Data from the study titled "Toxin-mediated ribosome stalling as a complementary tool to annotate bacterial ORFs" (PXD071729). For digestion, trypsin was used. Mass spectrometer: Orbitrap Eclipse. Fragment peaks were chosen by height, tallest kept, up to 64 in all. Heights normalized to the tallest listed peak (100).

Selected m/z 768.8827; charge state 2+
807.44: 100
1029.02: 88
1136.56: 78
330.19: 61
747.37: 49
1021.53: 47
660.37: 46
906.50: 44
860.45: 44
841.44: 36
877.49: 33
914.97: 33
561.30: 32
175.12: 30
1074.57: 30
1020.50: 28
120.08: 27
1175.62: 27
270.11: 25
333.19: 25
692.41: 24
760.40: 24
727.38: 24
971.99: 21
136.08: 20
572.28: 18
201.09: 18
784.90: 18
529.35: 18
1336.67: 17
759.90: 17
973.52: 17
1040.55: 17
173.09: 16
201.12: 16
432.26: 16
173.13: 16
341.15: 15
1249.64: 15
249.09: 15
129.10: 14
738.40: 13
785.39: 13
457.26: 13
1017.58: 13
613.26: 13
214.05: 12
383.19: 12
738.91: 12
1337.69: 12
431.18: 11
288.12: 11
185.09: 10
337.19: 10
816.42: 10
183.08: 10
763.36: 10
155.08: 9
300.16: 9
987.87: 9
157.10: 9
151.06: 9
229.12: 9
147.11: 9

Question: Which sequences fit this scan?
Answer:
1) EASLDDVFVEVTGR: 99%

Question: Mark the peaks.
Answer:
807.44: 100 y7
1029.02: 88 unknown
1136.56: 78 y10
330.19: 61 unknown
747.37: 49 unknown
1021.53: 47 y9
660.37: 46 y6
906.50: 44 y8
860.45: 44 unknown
841.44: 36 unknown
877.49: 33 unknown
914.97: 33 unknown
561.30: 32 y5
175.12: 30 y1
1074.57: 30 unknown
1020.50: 28 unknown
120.08: 27 immonium F
1175.62: 27 unknown
270.11: 25 b3-H2O
333.19: 25 y3
692.41: 24 unknown
760.40: 24 unknown
727.38: 24 unknown
971.99: 21 unknown
136.08: 20 unknown
572.28: 18 unknown
201.09: 18 b2
784.90: 18 unknown
529.35: 18 unknown
1336.67: 17 y12
759.90: 17 unknown
973.52: 17 unknown
1040.55: 17 unknown
173.09: 16 a2
201.12: 16 unknown
432.26: 16 y4
173.13: 16 unknown
341.15: 15 unknown
1249.64: 15 y11
249.09: 15 unknown
129.10: 14 unknown
738.40: 13 unknown
785.39: 13 unknown
457.26: 13 unknown
1017.58: 13 unknown
613.26: 13 b6-H2O
214.05: 12 unknown
383.19: 12 b4-H2O
738.91: 12 unknown
1337.69: 12 unknown
431.18: 11 SLDD internal
288.12: 11 b3
185.09: 10 unknown
337.19: 10 unknown
816.42: 10 unknown
183.08: 10 b2-H2O
763.36: 10 unknown
155.08: 9 unknown
300.16: 9 unknown
987.87: 9 unknown
157.10: 9 unknown
151.06: 9 unknown
229.12: 9 unknown
147.11: 9 unknown

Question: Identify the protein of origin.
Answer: Fluoroquinolones export ATP-binding protein Rv2688c (Rv2688c, P9WQL7), residues 285 to 298.

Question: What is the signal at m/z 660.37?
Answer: The peak at m/z 660.37 comes from y6, that is, the last 6 residues (VEVTGR), charge 1+.